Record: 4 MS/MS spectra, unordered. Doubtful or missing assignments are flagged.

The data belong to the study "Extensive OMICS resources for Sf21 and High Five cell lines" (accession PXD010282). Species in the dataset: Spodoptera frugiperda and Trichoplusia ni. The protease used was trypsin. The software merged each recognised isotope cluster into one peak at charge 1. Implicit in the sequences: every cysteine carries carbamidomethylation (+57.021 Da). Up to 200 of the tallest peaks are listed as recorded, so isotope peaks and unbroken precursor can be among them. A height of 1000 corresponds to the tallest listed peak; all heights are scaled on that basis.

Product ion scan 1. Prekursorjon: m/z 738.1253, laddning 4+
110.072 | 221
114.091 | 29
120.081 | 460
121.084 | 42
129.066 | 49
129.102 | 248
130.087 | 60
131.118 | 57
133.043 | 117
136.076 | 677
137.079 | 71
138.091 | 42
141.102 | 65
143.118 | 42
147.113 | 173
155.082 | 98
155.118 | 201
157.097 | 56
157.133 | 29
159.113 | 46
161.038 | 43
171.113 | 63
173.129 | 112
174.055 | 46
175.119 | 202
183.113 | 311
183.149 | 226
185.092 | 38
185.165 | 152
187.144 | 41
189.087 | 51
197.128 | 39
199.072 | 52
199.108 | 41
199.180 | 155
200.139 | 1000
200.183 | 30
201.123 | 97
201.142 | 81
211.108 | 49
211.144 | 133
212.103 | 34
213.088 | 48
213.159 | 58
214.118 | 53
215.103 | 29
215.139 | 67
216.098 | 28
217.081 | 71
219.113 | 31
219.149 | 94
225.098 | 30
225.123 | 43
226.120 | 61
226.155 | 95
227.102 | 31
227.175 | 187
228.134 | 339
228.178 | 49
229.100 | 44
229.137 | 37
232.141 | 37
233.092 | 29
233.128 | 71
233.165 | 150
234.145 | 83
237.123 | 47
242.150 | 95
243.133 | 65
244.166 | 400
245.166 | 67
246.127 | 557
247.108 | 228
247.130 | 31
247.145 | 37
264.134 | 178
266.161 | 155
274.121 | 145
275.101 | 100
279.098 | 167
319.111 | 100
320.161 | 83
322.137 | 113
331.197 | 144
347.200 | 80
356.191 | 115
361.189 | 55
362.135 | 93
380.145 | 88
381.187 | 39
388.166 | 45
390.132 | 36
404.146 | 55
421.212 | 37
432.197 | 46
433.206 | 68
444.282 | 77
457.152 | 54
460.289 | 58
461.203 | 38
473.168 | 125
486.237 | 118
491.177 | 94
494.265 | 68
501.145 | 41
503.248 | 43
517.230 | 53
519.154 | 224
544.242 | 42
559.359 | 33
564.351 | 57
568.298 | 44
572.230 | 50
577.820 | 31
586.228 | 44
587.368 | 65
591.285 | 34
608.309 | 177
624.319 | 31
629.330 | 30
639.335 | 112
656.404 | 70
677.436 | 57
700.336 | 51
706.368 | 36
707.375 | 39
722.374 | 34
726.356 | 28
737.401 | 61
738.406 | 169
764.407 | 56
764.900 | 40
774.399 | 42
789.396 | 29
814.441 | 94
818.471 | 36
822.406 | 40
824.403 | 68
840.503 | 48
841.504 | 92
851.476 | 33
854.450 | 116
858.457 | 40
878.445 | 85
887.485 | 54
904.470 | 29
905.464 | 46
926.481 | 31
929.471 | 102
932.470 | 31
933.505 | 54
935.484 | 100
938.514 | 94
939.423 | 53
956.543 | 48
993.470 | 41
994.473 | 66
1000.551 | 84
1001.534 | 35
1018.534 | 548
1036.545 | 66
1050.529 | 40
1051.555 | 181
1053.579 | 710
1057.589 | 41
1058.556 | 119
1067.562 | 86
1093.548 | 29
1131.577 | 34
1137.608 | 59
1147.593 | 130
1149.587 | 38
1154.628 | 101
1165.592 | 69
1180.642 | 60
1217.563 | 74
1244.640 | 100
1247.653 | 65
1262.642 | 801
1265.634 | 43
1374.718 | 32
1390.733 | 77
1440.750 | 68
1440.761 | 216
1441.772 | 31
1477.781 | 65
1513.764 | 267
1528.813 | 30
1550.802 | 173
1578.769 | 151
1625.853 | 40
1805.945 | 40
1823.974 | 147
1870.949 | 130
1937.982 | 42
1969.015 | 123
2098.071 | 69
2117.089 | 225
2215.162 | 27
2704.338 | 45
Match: NLQYDTVFVNLDHKPEW(+15.99)LLNYSPK, 0.70; or another sequence or form, 0.30
Peak annotations: 110.07 [Imm-H]; 120.08 [Imm-F]; 121.08 [Imm-F+i]; 129.10 [y1-H2O]; 130.09 [y1-NH3]; 136.08 [Imm-Y]; 137.08 [Imm-Y+i]; 147.11 [y1]; 157.10 [y3-H2O^2]; 200.14 [a2]; 201.14 [a2+i]; 211.11 [b2-NH3]; 226.16 [y2-H2O]; 228.13 [b2]; 229.14 [b2+i]; 244.17 [y2]; 245.17 [y2+i]; 331.20 [y3]; 356.19 [b3]; 361.19 [int FVN]; 362.14 [int YDT-H2O]; 380.15 [int YDT]; 381.19 [int DHK]; 494.27 [y4]; 591.29 [y5-NH3]; 608.31 [y5]; 764.41 [y12^2]; 878.45 [y14^2]; 926.48 [y15-H2O^2]; 935.48 [y15^2]; 1018.53 [y8-H2O]; 1036.55 [y8]; 1058.56 [y17^2]; 1147.59 [y9-H2O]; 1149.59 [y19-H2O^2]; 1165.59 [y9]; 1244.64 [y10-H2O]; 1262.64 [y10]; 1390.73 [y11]; 1969.02 [y16]; 2098.07 [y17-H2O]; 2215.16 [y18]; 2704.34 [y22-H2O]

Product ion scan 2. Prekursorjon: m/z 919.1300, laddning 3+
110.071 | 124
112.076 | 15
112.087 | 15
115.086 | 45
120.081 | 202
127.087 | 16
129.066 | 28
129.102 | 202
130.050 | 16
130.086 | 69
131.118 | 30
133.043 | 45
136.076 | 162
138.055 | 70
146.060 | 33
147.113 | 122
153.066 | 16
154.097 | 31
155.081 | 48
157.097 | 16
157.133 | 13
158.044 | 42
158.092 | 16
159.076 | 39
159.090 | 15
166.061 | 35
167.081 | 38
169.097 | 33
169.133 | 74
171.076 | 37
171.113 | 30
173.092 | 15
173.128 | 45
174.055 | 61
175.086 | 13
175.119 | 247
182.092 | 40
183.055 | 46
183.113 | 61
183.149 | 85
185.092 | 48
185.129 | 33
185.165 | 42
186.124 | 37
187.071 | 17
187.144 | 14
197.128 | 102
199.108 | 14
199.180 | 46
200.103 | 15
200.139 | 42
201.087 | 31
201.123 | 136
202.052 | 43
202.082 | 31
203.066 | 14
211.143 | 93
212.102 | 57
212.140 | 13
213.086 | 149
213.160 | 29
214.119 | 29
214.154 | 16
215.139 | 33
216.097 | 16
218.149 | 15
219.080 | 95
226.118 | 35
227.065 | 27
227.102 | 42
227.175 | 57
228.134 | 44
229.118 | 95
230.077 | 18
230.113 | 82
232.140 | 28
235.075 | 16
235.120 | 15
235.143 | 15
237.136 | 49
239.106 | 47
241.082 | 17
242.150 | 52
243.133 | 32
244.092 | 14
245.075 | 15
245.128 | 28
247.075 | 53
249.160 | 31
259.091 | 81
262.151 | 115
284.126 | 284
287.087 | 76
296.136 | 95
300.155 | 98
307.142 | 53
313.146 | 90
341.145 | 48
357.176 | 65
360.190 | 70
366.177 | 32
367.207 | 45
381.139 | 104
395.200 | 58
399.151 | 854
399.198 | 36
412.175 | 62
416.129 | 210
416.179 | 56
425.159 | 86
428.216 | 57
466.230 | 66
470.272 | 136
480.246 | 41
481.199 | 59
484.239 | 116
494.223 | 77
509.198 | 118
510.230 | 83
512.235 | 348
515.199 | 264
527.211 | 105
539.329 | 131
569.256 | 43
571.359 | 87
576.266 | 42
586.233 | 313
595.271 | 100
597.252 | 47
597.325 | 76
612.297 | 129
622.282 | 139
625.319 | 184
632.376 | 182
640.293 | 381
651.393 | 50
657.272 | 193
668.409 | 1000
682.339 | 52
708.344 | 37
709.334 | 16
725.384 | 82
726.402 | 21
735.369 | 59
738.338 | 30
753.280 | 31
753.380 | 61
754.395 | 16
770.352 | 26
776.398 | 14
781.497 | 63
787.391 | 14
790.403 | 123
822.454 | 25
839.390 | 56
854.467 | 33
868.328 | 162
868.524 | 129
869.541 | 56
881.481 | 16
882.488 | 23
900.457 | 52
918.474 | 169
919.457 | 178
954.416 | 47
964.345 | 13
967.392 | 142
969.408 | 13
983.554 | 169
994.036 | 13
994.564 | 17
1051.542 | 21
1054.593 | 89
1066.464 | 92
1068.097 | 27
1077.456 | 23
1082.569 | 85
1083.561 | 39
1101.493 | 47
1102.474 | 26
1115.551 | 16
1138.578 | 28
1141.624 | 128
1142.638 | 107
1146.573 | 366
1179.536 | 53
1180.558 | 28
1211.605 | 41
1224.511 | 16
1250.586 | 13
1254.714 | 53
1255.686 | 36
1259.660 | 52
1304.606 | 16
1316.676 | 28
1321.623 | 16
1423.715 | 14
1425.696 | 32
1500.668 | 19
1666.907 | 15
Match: DMDNSGPPFKPSQVLSADSLPPSVLR picked at isotope +1, 0.85; or another sequence or form, 0.15
Explained intensity: 16%
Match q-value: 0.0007
Order not shown by the fragments: D1-M2, D3-G6, P7-V14, P22-L25
Peak annotations: 112.09 [Imm-R-NH3]; 120.08 [Imm-F]; 158.09 [y1-NH3]; 175.12 [y1]; 219.08 [a2]; 247.08 [b2]; 571.36 [y5]; 651.39 [y6-NH3]; 668.41 [y6]; 781.50 [y7]; 868.52 [y8]; 983.55 [y9]; 1054.59 [y10]; 1068.10 [y20^2]; 1141.62 [y11]; 1254.71 [y12]; 1500.67 [b14]

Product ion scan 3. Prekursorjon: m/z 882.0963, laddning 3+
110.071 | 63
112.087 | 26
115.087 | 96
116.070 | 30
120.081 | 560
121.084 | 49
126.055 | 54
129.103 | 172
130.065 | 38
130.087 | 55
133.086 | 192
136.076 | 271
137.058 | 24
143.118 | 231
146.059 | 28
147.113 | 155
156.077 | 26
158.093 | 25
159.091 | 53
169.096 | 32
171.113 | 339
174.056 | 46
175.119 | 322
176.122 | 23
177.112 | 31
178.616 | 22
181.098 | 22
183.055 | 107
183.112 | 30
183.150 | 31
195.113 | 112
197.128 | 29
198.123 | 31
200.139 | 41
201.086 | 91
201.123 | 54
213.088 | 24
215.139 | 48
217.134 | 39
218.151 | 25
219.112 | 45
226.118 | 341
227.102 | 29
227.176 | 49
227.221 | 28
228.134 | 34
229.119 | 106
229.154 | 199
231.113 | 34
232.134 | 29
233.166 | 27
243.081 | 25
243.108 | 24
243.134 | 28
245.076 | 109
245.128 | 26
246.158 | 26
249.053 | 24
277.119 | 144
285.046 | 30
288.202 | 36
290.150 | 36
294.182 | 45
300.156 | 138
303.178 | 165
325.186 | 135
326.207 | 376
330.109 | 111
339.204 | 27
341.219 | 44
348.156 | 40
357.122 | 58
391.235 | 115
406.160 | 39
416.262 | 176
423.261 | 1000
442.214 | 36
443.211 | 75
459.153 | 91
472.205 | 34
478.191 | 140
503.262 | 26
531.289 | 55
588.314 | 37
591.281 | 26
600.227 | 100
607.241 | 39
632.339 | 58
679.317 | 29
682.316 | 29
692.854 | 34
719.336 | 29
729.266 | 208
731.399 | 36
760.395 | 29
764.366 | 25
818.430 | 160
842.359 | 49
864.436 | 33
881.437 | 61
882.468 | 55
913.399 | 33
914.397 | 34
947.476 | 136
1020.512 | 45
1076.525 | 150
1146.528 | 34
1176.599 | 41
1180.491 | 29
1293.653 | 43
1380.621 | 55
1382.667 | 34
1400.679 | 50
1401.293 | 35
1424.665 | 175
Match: VAEFEELAAFLPQVEESVTDLQR with an aluminium ion in place of three protons (+23.958 Da) (unlocalised), 0.90
Peak annotations: 112.09 [Imm-R-NH3]; 120.08 [Imm-F]; 121.08 [Imm-F+i]; 143.12 [a2]; 158.09 [y1-NH3]; 171.11 [b2]; 175.12 [y1]; 176.12 [y1+i]; 290.15 [int AAF]; 300.16 [b3]; 303.18 [y2]; 325.19 [int PQV]; 339.20 [int LPQ]; 348.16 [int AEF]; 416.26 [y3]; 531.29 [y4]; 600.23 [b5]; 632.34 [y5]; 729.27 [b6]; 731.40 [y6]; 818.43 [y7]; 842.36 [b7]; 913.40 [b8]; 914.40 [b8+i]; 947.48 [y8]; 1076.53 [y9]

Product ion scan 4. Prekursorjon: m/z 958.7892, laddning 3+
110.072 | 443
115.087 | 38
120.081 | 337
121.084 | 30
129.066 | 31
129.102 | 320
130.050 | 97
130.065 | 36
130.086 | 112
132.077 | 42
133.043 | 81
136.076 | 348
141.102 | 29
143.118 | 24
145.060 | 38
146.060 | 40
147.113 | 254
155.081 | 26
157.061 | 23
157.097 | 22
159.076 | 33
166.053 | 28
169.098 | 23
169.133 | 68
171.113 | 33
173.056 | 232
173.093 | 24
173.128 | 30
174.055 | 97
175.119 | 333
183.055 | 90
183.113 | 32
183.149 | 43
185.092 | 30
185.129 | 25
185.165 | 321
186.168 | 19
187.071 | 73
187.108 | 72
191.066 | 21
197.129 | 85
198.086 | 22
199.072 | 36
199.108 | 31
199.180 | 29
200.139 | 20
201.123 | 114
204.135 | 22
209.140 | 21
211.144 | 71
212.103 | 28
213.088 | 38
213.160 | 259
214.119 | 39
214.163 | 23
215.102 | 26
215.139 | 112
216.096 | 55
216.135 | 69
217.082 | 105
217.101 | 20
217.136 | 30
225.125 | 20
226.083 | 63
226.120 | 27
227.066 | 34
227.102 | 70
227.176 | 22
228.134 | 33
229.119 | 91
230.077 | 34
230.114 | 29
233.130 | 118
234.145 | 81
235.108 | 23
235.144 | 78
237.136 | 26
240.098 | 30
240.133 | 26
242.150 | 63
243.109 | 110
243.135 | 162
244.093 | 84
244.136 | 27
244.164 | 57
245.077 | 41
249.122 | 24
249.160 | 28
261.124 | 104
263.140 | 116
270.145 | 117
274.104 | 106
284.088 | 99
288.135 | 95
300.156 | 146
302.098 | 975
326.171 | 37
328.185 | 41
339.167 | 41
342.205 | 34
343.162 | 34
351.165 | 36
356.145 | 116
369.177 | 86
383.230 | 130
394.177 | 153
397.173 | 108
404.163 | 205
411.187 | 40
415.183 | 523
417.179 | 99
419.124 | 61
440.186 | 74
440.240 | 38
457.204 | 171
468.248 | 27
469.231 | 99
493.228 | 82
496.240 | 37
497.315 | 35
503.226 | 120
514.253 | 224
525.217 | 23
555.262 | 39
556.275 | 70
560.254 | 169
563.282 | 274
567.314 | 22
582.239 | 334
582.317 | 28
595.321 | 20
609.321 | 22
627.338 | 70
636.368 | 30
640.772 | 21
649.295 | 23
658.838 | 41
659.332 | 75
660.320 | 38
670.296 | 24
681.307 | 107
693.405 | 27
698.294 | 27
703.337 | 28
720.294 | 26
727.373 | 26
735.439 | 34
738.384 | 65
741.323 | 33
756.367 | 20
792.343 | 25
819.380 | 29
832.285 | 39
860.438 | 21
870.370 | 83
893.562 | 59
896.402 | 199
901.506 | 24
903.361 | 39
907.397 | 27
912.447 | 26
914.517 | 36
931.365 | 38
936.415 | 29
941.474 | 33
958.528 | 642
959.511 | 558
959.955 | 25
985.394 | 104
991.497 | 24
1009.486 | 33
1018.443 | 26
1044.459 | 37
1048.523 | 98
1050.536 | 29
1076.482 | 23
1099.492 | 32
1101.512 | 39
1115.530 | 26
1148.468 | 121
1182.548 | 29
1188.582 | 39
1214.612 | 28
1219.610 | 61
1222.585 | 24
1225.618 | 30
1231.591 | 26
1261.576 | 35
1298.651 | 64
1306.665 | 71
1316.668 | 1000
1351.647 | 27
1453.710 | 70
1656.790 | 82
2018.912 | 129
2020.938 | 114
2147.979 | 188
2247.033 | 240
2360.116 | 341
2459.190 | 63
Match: DGELVLVEFCEEHPPLISQVGMCSK picked at isotope +1, 0.99
Explained intensity: 52%
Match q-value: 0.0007
Order not shown by the fragments: D1-G2, C10-E12, P15-L16, S18-Q19
Peak annotations: 110.07 [Imm-H]; 120.08 [Imm-F]; 121.08 [Imm-F+i]; 129.10 [y1-H2O]; 130.09 [y1-NH3]; 133.04 [Imm-C(cam)]; 145.06 [a2]; 147.11 [y1]; 157.10 [int VG]; 159.08 [int GE-CO]; 173.06 [b2]; 173.13 [int IS-CO]; 183.11 [int IS-H2O]; 183.15 [int PL-CO]; 185.17 [int LV-CO]; 186.17 [int LV-CO+i]; 187.07 [int GE]; 198.09 [int SQ-H2O]; 199.18 [int LI-CO]; 200.14 [int QV-CO]; 201.12 [int IS]; 211.14 [int PL]; 213.16 [int LV]; 214.16 [int LV+i]; 215.14 [int EL-CO]; 216.10 [int SQ]; 216.14 [y2-H2O]; 217.10 [int SQ+i]; 225.13 [int EL-H2O]; 227.18 [int LI]; 228.13 [int QV]; 229.12 [int VE]; 234.15 [y2]; 243.14 [int EL]; 244.14 [int EL+i]; 274.10 [a3]; 284.09 [b3-H2O]; 300.16 [int GEL]; 302.10 [b3]; 342.21 [int ELV]; 394.18 [y3]; 397.17 [b4-H2O]; 415.18 [b4]; 419.12 [int CEE]; 440.19 [y8-NH3^2]; 496.24 [b5-H2O]; 514.25 [b5]; 525.22 [y4]; 582.24 [y5]; 609.32 [b6-H2O]; 627.34 [b6]; 658.84 [y12^2]; 681.31 [y6]; 727.37 [y13^2]; 792.34 [y7-NH3]; 896.40 [y8]; 936.42 [y16^2]; 1009.49 [y9]; 1219.61 [y11]; 1231.59 [b22-H2O^2]; 1298.65 [y12-H2O]; 1316.67 [y12]; 1453.71 [y13]; 2018.91 [y17]; 2147.98 [y18]; 2247.03 [y19]; 2360.12 [y20]; 2459.19 [y21]